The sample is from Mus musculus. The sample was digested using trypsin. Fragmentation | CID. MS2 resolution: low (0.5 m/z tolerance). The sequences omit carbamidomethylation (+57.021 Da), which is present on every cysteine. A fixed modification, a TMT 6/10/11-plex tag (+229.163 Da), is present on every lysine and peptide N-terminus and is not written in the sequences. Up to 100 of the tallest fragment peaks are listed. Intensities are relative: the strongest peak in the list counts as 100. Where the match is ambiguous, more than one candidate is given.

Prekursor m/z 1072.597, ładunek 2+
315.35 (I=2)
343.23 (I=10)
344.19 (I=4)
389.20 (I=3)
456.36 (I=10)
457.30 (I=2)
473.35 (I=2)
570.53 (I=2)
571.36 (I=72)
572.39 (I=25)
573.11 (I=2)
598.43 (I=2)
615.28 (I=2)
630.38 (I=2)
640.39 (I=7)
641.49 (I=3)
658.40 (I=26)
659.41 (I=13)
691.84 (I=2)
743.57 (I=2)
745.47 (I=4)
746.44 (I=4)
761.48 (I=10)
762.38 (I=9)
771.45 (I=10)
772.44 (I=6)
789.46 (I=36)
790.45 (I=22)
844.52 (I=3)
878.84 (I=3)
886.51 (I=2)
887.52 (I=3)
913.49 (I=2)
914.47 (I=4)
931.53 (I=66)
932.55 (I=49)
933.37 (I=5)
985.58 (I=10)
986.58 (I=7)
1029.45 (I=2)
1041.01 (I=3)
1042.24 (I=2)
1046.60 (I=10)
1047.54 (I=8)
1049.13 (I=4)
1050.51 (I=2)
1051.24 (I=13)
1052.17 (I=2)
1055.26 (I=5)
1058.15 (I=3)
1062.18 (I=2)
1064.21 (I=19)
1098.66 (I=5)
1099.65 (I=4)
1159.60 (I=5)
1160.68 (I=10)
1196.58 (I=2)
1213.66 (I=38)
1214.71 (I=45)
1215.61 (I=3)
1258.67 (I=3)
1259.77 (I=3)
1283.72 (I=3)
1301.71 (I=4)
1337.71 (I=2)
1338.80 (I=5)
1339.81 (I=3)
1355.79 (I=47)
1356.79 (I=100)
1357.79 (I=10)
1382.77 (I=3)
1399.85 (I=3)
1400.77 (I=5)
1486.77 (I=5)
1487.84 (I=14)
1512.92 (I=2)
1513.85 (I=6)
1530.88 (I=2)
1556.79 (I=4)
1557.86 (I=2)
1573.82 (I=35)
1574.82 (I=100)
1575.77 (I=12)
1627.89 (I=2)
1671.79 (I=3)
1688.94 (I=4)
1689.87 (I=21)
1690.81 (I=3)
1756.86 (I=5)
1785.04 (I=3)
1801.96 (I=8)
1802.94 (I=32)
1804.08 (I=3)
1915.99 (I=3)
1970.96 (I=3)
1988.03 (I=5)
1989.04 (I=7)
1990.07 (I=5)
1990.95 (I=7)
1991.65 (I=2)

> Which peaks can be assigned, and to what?
315.35: a1
343.23: b1
389.20: y3
456.36: b2
457.30: b2 isotope
571.36: b3
572.39: b3 isotope
615.28: y5-NH3
630.38: a4
640.39: b4-H2O
641.49: b4-H2O isotope
658.40: b4
659.41: b4 isotope
745.47: y6
761.48: a5
771.45: b5-H2O
789.46: b5
790.45: b5 isotope
844.52: y7
886.51: b6
913.49: y8-H2O
914.47: y8-NH3
931.53: y8
932.55: y8 isotope
985.58: b7
986.58: b7 isotope
1029.45: y9-NH3
1046.60: y9
1098.66: b8
1099.65: b8 isotope
1159.60: y10
1213.66: b9
1258.67: y11
1259.77: y11 isotope
1283.72: b10-NH3
1337.71: y12-H2O
1338.80: y12-NH3
1339.81: y12-NH3 isotope
1355.79: y12
1382.77: b11-NH3
1399.85: b11
1486.77: y13
1512.92: b12
1556.79: y14-NH3
1557.86: y14-NH3 isotope
1573.82: y14
1671.79: y15-NH3
1688.94: y15
1801.96: y16

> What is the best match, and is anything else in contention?
ILDSMPVLDSVLNETLR
Conf.: 99%

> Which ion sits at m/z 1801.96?
m/z 1801.96 = y16; the last 16 residues (LDSMPVLDSVLNETLR), charge 1+.

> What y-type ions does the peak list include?
y3, y6, y7, y8, y9, y10, y11, y12, y13, y14, y15 and y16.

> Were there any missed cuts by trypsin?
The peptide contains none.